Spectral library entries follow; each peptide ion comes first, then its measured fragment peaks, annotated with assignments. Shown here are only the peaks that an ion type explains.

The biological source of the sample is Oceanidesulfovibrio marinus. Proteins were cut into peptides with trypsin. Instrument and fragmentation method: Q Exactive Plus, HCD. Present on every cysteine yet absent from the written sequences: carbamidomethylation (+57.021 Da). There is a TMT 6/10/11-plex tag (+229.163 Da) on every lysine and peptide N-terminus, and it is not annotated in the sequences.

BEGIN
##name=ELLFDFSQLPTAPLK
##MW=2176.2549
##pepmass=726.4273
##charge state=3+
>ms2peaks
101.071; 11 Imm-Q | 120.081; 100 Imm-F | 171.113; 9 int PT-28 | 181.097; 29 int PT-18 | 183.149; 4 int LP-28 |
198.087; 3 int SQ-18 | 199.107; 12 int PT | 207.113; 2 int FS-28 | 211.144; 2 int LP | 214.155; 3 int QL-28 |
216.098; 16 int SQ | 217.097; 9 int FS-18 | 230.170; 9 whole tag | 235.107; 10 int FS | 242.149; 3 int QL |
252.134; 26 int PTA-18 | 263.102; 21 int FD | 270.144; 12 int PTA | 293.709; 23 y3^2 | 329.228; 8 y4^2 |
332.123; 11 int DFS-18 | 345.155; 2 int FSQ-18 | 350.133; 2 int DFS | 359.212; 5 b1 | 363.165; 3 int FSQ |
376.275; 31 y1 | 428.278; 22 y6^2 | 472.296; 9 b2 | 484.820; 3 y7^2 | 489.359; 9 y2 |
585.378; 29 b3 | 586.412; 98 y3 | 657.448; 19 y4 | 732.448; 18 b4 | 758.495; 9 y5 |
837.538; 5 y6-18 | 847.475; 60 b5 | 855.548; 67 y6 | 968.634; 2 y7 | 994.543; 13 b6 |
1063.564; 6 b7-18 | 1081.574; 8 b7 | 1181.638; 3 a8 | 1191.622; 7 b8-18 | 1209.633; 17 b8 |
1322.717; 9 b9
END
Reliability: very strong, 99%

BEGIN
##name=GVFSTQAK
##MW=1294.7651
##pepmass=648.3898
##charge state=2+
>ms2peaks
120.081; 4 Imm-F | 230.170; 100 whole tag | 259.197; 4 a1 | 287.191; 18 b1 | 358.264; 21 a2 |
376.275; 54 y1 | 386.259; 41 b2 | 447.312; 21 y2 | 505.336; 5 a3 | 533.328; 19 b3 |
575.371; 11 y3 | 620.359; 10 b4 | 639.384; 19 precursor-18^2 | 676.420; 13 y4 | 721.409; 8 b5 |
763.451; 18 y5 | 849.466; 12 b6 | 910.519; 23 y6 | 920.505; 10 b7 | 1009.585; 6 y7
END
Reliability: very strong, 99%